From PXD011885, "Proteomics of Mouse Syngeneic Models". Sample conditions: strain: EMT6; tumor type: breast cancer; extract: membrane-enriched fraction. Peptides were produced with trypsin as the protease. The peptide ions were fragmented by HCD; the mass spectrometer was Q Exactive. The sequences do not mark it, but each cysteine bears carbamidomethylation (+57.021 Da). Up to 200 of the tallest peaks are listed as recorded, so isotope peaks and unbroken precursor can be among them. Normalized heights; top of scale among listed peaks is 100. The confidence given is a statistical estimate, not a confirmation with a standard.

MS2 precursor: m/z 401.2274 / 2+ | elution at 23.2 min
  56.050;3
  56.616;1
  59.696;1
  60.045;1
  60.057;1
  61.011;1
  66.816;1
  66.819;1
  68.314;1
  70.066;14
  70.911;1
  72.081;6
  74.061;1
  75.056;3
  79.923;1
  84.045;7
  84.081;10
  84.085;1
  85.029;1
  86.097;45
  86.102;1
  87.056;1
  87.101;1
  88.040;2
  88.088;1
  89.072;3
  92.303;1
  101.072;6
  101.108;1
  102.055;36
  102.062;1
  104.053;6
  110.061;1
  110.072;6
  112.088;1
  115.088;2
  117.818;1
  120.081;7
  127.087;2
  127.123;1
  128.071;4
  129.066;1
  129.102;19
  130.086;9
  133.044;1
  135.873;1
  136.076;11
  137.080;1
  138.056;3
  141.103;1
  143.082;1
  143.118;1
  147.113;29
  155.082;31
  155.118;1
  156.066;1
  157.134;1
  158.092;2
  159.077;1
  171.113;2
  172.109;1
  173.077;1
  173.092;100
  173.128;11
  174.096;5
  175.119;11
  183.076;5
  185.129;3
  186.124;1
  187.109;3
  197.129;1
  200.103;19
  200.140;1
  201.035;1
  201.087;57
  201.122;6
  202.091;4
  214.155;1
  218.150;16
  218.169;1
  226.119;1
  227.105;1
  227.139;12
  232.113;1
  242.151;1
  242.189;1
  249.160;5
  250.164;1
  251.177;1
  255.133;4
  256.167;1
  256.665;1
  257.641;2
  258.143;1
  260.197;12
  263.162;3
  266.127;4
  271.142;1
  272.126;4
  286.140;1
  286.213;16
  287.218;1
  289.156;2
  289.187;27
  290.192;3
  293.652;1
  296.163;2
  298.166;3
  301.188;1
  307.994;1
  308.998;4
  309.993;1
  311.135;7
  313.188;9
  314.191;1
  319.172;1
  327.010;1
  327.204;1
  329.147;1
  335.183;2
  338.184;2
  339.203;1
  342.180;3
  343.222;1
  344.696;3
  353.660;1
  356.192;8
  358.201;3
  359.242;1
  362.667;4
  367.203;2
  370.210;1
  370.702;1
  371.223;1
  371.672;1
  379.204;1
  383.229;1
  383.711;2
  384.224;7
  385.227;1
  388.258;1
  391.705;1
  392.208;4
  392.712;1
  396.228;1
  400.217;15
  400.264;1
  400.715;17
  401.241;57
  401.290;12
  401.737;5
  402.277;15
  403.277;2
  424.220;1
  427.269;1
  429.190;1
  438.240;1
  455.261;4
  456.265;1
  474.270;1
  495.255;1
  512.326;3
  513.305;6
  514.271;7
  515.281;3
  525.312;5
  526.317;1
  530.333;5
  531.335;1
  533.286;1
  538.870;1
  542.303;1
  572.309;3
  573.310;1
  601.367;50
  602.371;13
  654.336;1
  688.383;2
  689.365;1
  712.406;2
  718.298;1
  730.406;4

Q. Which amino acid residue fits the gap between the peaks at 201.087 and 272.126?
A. The difference is 71.039, which corresponds to alanine (A), residue mass 71.037.

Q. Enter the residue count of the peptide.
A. Residues: 8.

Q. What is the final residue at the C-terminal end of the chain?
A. Lysine, written K.

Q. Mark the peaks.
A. 147.11 = y1; 218.15 = y2; 289.19 = y3; 530.33 = y5; 601.37 = y6; 301.19 = y6++; 730.41 = y7; 201.09 = b2; 272.13 = b3; 129.10 = y1-H2O; 130.09 = y1-NH3; 200.14 = y2-H2O; 201.12 = y2-NH3; 513.31 = y5-NH3; 712.41 = y7-H2O; 183.08 = b2-H2O; 495.26 = b5-H2O; 173.09 = a2; 115.09 = int AA-CO; 143.08 = int AA; 157.13 = int IA-CO; 172.11 = int AQ-CO; 185.13 = int IA; 200.10 = int AQ; 214.16 = int QI-CO; 242.15 = int QI; 256.17 = int IAA; 311.14 = int EAQ-H2O; 313.19 = int AQI; 329.15 = int EAQ; 384.22 = int AQIA; 84.05 = E-H2O immonium; 84.08 = K-NH3 immonium; 86.10 = L/I immonium; 101.07 = Q immonium; 101.11 = K immonium; 102.06 = E immonium; 87.10 = L/I immonium isotope; 174.10 = a2 isotope; 202.09 = b2 isotope; 290.19 = y3 isotope; 314.19 = int AQI isotope; 385.23 = int AQIA isotope; 531.34 = y5 isotope; 602.37 = y6 isotope

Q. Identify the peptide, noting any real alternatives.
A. AEAQIAAK - 0.99

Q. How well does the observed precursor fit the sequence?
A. Theory gives m/z 401.2269; the error is then +1.3 ppm.

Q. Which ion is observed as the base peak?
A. m/z 173.092 is due to a2, that is, the first 2 residues (AE), charge 1+, minus CO.